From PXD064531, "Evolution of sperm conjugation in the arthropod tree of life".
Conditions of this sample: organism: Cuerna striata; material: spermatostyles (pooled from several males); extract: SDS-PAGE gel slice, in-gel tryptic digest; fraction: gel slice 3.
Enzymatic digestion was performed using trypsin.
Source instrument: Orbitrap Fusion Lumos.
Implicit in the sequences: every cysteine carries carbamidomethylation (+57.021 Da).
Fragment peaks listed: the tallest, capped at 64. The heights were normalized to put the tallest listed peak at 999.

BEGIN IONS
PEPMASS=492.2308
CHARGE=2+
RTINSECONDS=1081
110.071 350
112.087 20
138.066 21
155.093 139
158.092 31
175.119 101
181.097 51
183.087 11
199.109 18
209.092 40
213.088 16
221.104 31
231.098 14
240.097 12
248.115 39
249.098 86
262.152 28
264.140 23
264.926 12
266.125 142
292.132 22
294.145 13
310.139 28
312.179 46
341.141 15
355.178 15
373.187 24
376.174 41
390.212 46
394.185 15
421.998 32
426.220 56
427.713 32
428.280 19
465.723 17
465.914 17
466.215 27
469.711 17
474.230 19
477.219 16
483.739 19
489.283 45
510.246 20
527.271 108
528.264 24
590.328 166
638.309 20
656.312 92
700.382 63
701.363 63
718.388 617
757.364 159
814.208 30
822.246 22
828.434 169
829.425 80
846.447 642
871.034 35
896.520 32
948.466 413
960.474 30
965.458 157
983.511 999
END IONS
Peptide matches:
1) EPTETNHR: secure, 99%
PTMs: none; Molecular formula: C39H62N14O16; Calculated monoisotopic mass: 982.4468 Da; Precursor mass error: +0.2 ppm; Matched intensity: 20%; Protein: Glutamine synthetase (g.12758, A0A1B6FKB6); Position in protein: 138-145; Observed mass: 982.447 Da; Residues the ladder does not order: none
Fragment matches:
ion	m/z
H immonium	110.071
R-NH3 immonium	112.087
y1-NH3	158.092
y1	175.119
a2	199.109
b2-H2O	209.092
y4²⁺	264.140
b3-H2O	310.139
y2	312.179
y3	426.220
y7²⁺	427.713
y4-NH3	510.246
y4	527.271
y5-H2O	638.309
y5	656.312
y6	757.364